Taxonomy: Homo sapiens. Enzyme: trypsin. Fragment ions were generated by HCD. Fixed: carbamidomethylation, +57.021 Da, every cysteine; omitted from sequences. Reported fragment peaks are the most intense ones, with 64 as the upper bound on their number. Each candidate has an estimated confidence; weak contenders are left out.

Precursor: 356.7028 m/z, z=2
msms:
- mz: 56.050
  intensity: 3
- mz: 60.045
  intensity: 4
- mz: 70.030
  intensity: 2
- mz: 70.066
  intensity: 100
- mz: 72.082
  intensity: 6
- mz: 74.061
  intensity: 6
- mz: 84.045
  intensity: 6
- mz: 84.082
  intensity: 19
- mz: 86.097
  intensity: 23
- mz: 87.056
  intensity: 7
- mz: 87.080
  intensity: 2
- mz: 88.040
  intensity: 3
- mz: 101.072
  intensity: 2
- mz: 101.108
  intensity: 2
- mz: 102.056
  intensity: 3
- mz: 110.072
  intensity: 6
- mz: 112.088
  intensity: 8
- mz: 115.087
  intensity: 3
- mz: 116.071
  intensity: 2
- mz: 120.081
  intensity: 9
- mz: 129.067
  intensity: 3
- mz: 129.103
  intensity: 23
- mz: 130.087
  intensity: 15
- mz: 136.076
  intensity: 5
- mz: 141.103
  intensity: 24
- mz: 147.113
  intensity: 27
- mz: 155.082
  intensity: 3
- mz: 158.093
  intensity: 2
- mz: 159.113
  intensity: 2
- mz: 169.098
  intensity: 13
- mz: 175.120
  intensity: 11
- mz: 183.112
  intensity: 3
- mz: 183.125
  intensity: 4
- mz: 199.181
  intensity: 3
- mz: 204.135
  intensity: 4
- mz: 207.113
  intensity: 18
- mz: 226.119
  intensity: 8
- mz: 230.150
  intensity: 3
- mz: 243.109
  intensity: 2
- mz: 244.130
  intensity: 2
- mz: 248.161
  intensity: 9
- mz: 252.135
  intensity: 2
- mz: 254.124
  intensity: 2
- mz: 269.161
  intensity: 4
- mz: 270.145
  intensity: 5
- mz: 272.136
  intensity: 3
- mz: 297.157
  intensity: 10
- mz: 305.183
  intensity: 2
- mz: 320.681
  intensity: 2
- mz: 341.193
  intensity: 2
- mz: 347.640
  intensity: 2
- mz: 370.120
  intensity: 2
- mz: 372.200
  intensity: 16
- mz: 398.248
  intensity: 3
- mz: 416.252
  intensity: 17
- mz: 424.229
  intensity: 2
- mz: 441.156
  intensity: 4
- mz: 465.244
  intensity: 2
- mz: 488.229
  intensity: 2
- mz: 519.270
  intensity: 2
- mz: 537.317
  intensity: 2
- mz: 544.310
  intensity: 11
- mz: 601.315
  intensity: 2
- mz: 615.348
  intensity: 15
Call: PAGAPATK
Confidence: more likely than not, 80%
Alternative assignments: QAPAPTK [less likely, 15%]
The fragments do not clearly separate these candidates.
Interpreted peaks (first sequence): 70.066 immonium P, 74.061 immonium T, 84.082 immonium K-NH3, 101.072 int. AG-CO, 101.108 immonium K, 129.067 int. AG, 129.103 y1-H2O, 130.087 y1-NH3, 141.103 a2, 147.113 y1, 169.098 b2, 226.119 b3, 230.150 y2-H2O, 248.161 y2, 252.135 int. PAT-H2O, 269.161 a4, 270.145 int. PAT, 297.157 b4, 416.252 y4, 465.244 b6, 544.310 y6, 615.348 y7